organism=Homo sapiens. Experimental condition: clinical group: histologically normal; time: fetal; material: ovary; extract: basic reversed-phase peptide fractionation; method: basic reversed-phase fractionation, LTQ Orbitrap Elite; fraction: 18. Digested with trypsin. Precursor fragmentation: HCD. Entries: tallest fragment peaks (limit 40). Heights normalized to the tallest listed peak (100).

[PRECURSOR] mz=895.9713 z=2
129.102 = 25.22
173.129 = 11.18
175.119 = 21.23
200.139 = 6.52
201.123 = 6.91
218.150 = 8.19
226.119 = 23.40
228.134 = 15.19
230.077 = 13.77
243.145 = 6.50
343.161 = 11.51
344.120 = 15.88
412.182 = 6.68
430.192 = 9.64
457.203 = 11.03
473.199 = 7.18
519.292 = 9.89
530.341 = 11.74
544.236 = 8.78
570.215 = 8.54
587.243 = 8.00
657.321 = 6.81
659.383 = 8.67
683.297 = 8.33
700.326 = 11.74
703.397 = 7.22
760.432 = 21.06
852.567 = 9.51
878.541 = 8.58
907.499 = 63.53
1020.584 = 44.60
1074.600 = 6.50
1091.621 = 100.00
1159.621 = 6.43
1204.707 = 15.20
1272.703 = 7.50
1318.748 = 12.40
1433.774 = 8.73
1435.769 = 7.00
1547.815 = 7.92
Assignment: (carb)-SINDNIAIFTEVQKR
How sure: 99%
Mods: carbamylation on the N-terminus; Theoretical neutral mass: 1789.9323 Da; Mass error: -2.4 ppm; Protein: Cytoskeleton-associated protein 4 (CKAP4, Q07065); Observed mass: 1789.928 Da; Order taken from the database: S1-I2, V12-K14
Peak identities: 175.119: y1, 530.341: y4, 659.383: y5, 760.432: y6, 907.499: y7, 1020.584: y8, 1091.621: y9, 1204.707: y10, 1318.748: y11, 1433.774: y12, 1547.815: y13, 473.199: b4, 587.243: b5, 700.326: b6, 1074.600: y9-NH3, 226.119: b2-H2O, 570.215: b5-NH3, 683.297: b6-NH3, 200.139: internal IN-CO, 228.134: internal IN, 230.077: internal ND, 343.161: internal IND, 344.120: internal NDN, 457.203: internal INDN